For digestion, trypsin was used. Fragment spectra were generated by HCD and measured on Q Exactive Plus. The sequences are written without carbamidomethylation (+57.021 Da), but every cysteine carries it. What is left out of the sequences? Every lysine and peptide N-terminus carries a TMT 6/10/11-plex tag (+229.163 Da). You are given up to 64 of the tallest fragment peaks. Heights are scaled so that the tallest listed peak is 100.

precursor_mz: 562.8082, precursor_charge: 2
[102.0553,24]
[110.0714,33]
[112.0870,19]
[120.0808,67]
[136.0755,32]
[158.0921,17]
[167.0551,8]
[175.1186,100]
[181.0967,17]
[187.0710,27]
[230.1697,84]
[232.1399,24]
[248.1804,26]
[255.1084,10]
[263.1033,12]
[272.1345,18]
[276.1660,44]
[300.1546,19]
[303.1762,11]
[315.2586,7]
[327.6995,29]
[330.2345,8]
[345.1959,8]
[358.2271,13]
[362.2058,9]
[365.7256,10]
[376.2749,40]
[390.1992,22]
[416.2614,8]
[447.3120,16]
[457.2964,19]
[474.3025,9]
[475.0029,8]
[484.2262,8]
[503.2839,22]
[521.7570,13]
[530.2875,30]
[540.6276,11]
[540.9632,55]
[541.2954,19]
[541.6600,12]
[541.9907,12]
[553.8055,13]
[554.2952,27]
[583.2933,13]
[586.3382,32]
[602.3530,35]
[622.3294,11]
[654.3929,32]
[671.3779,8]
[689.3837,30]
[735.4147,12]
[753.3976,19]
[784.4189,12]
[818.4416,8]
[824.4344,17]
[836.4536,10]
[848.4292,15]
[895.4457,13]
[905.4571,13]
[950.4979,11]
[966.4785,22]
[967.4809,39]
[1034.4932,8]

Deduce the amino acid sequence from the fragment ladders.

The uncharged mass of the precursor at m/z 562.8082 (2+) is 1123.602 Da.

Start at 19.018 (water plus a proton) and follow the y series from the C-terminus:
y1 175.1186: +156.1008 = R
y? 622.3294: +447.2108 = an open gap
y? 735.4147: +113.0853 = L/I
Whole peptide (MH+) minus the last y ion: 389.19 = C(+57.02) with the terminal +229.16

b ladder as read from the N-terminus, with a proton (1.007) as the base:
b1 390.1992: +389.1919 = C(+57.02) with the terminal +229.16
b2 503.2839: +113.0847 = L/I
b3 602.3530: +99.0691 = V
b4 689.3837: +87.0307 = S
b5 836.4536: +147.0699 = F
b6 950.4979: +114.0443 = N
Remaining mass between the last b ion and MH+ - H2O: 156.10 = R

Peptide: CLVSFNR | calculated mass: 1123.601 Da. Caveat: nothing in these steps tells L from I.

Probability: 99%
What each peak is:
immonium R-NH3 112.0870
immonium F 120.0808
y1-NH3+ 158.0921
y1+ 175.1186
cleaved tag 230.1697
y2-NH3+ 272.1345
a1+ 362.2058
b1+ 390.1992
b2+ 503.2839
precursor-H2O++ 553.8055
precursor-NH3++ 554.2952
b3+ 602.3530
y5+ 622.3294
b4-H2O+ 671.3779
b4+ 689.3837
y6+ 735.4147
b5-H2O+ 818.4416
b5+ 836.4536
b6+ 950.4979